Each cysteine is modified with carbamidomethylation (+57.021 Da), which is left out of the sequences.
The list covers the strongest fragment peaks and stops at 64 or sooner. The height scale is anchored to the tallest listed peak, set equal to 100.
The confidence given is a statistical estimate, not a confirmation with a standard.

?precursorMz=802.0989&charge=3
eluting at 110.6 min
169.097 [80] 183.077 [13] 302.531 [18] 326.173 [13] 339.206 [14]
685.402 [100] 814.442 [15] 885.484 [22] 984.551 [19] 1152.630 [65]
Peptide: AQTDPIDVDALLPAVAEPVSQVR
Certainty: 60%
Observed mass: 2403.275 Da
Fragment ions: 685.402 y6, 169.097 int(PA), 885.484 y8, 984.551 y9, 814.442 y7, 339.206 int(PAVA), 183.077 b2-NH3, 326.173 int(DPI)

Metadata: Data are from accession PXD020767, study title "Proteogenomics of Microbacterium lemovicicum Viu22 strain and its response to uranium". Organism(s): Microbacterium sp. LEw-1055. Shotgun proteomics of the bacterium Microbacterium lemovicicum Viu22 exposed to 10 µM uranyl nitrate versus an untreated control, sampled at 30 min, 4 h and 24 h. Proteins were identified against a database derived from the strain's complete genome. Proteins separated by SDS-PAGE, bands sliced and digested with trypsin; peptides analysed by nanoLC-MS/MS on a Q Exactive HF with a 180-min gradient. Sample details: strain: Viu22. The protein sample was treated with trypsin for digestion. Analysis was carried out on Q Exactive HF.